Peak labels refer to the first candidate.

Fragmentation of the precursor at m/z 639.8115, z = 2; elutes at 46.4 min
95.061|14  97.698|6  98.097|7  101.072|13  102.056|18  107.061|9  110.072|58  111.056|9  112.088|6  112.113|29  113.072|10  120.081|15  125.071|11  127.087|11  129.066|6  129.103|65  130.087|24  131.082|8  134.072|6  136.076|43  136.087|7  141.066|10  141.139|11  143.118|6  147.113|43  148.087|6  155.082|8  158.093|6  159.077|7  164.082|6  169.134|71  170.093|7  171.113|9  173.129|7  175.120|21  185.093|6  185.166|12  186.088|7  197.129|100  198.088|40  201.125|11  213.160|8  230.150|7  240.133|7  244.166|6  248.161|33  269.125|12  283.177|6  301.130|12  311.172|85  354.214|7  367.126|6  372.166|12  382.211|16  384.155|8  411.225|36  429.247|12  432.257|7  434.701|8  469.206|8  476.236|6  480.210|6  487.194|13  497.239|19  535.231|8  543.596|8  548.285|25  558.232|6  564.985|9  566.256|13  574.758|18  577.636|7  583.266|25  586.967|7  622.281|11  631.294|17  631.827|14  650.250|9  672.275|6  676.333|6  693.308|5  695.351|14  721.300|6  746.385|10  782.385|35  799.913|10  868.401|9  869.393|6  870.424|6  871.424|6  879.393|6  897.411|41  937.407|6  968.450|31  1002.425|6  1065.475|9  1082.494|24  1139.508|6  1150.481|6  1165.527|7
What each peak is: 147.113 = y1 +K; 248.161 = y2 +T; 411.225 = y3 +Y; 548.285 = y4 +H; 695.351 = y5 +F; 782.385 = y6 +S; 897.411 = y7 +D; 968.450 = y8 +A; 1082.494 = y9 +N; 1139.508 = y10 +G; 197.129 = b2 +[Delta:H(2)C(2)]-LG; 311.172 = b3 +N; 382.211 = b4 +A; 497.239 = b5 +D; 868.401 = b8 +SFH; 434.701 = b8(2+); 129.103 = y1-H2O; 130.087 = y1-NH3; 230.150 = y2-H2O; 1065.475 = y9-NH3; 480.210 = b5-NH3; 566.256 = b6-H2O; 112.113 = a1; 169.134 = a2; 283.177 = a3; 354.214 = a4; 631.294 = prec-NH3(2+); 158.093 = int(NA-CO); 186.088 = int(NA); 301.130 = int(HY); 372.166 = int(SFH); 487.194 = int(DSFH); 535.231 = int(SFHY); 110.072 = immonium H; 120.081 = immonium F; 136.076 = immonium Y
Proposed sequence: [Delta:H(2)C(2)]-LGNADSFHYTK
Posterior probability: 0.70

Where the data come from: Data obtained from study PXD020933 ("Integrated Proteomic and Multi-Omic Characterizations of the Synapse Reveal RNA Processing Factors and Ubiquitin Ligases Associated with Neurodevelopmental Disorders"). The study's record names Homo sapiens and Mus musculus. The study maps the composition of the excitatory synapse by proteomics of postsynaptic density (PSD) preparations from human iPSC-derived induced neurons and third-trimester fetal human cortex. It also maps the interactors of the neurodevelopmental disorder proteins CUL3 and DDX3X by immunoprecipitation from adult mouse cortex, with IgG as control. Digestion was done with trypsin. Acquisition: HCD on Q Exactive.